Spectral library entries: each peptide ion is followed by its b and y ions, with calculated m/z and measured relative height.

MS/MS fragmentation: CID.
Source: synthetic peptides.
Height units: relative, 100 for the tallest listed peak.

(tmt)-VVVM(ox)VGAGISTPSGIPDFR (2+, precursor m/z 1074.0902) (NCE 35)
322.187 40 y(2)
428.307 40 b(2)
527.375 40 b(3)
534.267 40 y(4)
674.411 40 b(4)
773.479 60 b(5)
830.501 40 b(6)
860.440 20 y(17)^2
888.457 100 y(8)
901.538 40 b(7)
909.975 40 y(18)^2
958.559 40 b(8)
989.505 40 y(9)
1246.643 60 y(12)
1317.680 40 y(13)
1374.701 100 y(14)
1473.770 40 y(15)
1613.913 40 b(15)
1818.942 20 y(18)
1825.993 40 b(17)

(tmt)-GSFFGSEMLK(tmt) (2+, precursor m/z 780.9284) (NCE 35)
287.192 8 b(1)
374.224 13 b(2)
376.276 100 y(1)
418.741 4 y(5)^2
447.252 3 y(6)^2
489.360 35 y(2)
521.292 27 b(3)
594.320 1 y(8)^2
620.400 34 y(3)
637.836 3 y(9)^2
668.361 32 b(4)
725.382 20 b(5)
749.443 56 y(4)
812.414 16 b(6)
836.475 20 y(5)
893.496 46 y(6)
941.457 34 b(7)
1040.565 36 y(7)
1072.497 32 b(8)
1185.581 65 b(9)
1187.633 13 y(8)
1274.665 13 y(9)

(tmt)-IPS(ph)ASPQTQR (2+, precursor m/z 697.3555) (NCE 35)
303.178 2 y(2)
315.172 26 y(5)^2
343.254 100 b(1)
358.688 1 y(6)^2
404.225 2 y(3)
440.307 3 b(2)
477.706 2 y(8)^2
526.232 4 y(9)^2
532.284 2 y(4)
607.305 4 b(3)
629.337 43 y(5)
678.343 7 b(4)
716.369 16 y(6)
765.375 18 b(5)
787.406 36 y(7)
862.427 2 b(6)
954.404 77 y(8)
990.486 3 b(7)
1051.457 51 y(9)
1219.592 3 b(9)

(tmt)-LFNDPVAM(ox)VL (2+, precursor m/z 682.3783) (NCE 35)
231.170 21 y(2)
343.254 14 b(1)
378.206 29 y(3)
449.243 36 y(4)
490.323 14 b(2)
604.366 21 b(3)
645.364 36 y(6)
719.393 36 b(4)
760.391 14 y(7)
874.434 7 y(8)
915.514 100 b(6)
986.551 71 b(7)
1021.502 14 y(9)
1133.586 93 b(8)

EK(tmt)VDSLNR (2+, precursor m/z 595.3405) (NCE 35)
175.119 3 y(1)
402.246 1 y(3)
451.263 2 b(6)^2
487.308 6 b(2)
489.278 100 y(4)
508.285 2 b(7)^2
530.819 29 y(7)^2
604.305 2 y(5)
701.403 82 b(4)
703.373 3 y(6)
788.435 3 b(5)
901.519 3 b(6)
1015.562 10 b(7)

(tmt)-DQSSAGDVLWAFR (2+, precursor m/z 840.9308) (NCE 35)
322.187 2 y(2)
345.197 18 b(1)
393.224 4 y(3)
473.256 11 b(2)
560.288 7 b(3)
561.291 2 y(10)^2
579.304 9 y(4)
647.320 9 b(4)
692.388 8 y(5)
718.357 9 b(5)
775.378 5 b(6)
791.456 100 y(6)
890.405 92 b(7)
906.483 3 y(7)
963.505 12 y(8)
989.474 20 b(8)
1034.542 11 y(9)
1102.558 32 b(9)
1121.574 13 y(10)
1208.606 17 y(11)
1288.637 8 b(10)
1336.664 16 y(12)
1359.674 9 b(11)
1506.743 6 b(12)

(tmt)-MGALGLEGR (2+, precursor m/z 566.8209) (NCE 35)
175.119 5 y(1)
232.140 55 y(2)
361.211 16 b(1)
418.232 10 b(2)
474.267 2 y(4)
489.269 28 b(3)
531.289 14 y(5)
602.353 24 b(4)
644.373 12 y(6)
659.375 42 b(5)
715.410 8 y(7)
772.459 92 b(6)
901.501 100 b(7)
958.523 16 b(8)